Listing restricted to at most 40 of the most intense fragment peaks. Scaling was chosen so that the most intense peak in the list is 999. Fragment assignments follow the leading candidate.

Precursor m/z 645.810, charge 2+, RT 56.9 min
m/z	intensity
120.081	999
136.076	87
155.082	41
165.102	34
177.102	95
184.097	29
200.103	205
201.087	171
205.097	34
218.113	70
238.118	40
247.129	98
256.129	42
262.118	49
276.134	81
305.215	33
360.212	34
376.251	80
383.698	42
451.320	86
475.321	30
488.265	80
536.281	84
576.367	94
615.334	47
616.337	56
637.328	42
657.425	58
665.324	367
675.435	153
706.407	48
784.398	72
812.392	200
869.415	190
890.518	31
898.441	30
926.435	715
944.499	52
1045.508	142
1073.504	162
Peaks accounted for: 120.08 = F immonium | 926.44 = b6 | 665.32 = b3 | 200.10 = y2-H2O | 812.39 = b4 | 869.42 = b5 | 201.09 = y2-NH3 | 1073.50 = b7 | 1045.51 = a7 | 177.10 = internal FG-CO | 536.28 = b2 | 276.13 = internal FQ | 376.25 = b1 | 784.40 = a4 | 218.11 = y2 | 262.12 = internal FGG | 637.33 = a3 | 205.10 = internal FG | 305.22 = cleaved tag | 898.44 = a6
Call: [TMTpro]-AC[Carbamidomethyl]EFGGFQA
Reliability: confident, 99%
Mods: a TMTpro tag on the N-terminus and carbamidomethylation on C2
Chemical formula: C51[13C]7H84N12[15N]2O17S
Calculated monoisotopic mass: 1289.6035 Da
Intensity explained: 76%
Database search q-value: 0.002
Observed mass: 1289.605 Da
Residues the ladder does not order: Q8-A9

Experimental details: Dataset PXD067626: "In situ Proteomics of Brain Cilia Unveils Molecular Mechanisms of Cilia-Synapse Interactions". organism=Mus musculus. Sample details: extract: streptavidin-enriched biotinylated proteins; fraction: fraction 4. The protein sample was treated with trypsin for digestion. Fragment ions were generated by HCD.